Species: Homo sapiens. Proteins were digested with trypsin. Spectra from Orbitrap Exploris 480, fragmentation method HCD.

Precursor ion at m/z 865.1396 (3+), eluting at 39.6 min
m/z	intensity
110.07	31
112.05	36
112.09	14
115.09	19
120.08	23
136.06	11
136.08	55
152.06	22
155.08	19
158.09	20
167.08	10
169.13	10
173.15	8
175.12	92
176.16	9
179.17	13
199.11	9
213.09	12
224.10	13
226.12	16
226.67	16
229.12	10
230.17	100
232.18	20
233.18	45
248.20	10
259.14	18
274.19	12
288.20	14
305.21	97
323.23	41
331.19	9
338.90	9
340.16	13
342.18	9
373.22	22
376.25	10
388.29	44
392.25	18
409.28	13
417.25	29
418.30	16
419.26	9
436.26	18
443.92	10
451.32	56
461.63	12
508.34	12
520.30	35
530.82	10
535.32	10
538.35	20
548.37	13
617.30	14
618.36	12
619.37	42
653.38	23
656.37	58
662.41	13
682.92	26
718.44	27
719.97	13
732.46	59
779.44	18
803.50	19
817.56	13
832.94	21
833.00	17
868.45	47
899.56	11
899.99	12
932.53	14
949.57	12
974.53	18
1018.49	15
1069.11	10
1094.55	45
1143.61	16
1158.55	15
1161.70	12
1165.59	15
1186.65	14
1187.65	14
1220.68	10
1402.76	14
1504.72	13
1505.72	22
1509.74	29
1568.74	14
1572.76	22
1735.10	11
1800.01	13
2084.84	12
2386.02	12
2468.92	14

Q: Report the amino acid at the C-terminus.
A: It is arginine (R).

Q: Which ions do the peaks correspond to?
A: 112.09 is immonium R-NH3, 158.09 is y1-NH3, 175.12 is y1, 259.14 is y2-NH3, 305.21 is cleaved tag, 373.22 is y3, 392.25 is b1, 520.30 is b2, 619.37 is b3, 656.37 is y6-CH4SO, 682.92 is b7++, 718.44 is b8++, 732.46 is b4, 803.50 is b5, 868.45 is y8-CH4SO, 932.53 is b6, 1094.55 is y10-CH4SO, 1158.55 is y10, 1165.59 is y11-CH4SO

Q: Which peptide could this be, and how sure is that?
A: [TMTpro]-SQVIAEK[TMTpro]APEPDLM[Oxidation]SPTR
Estimated probability: 0.99
Other possibilities: none in contention

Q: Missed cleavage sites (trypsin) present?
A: 1, C-terminal to K7.

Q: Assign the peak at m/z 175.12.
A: You are looking at y1 at m/z 175.12, which corresponds to the last residue (R), charge 1+.

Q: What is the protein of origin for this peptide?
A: Dedicator of cytokinesis protein 5 (DOCK5, Q9H7D0), residues 1742 to 1759.

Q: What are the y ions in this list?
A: y1, y3 and y10.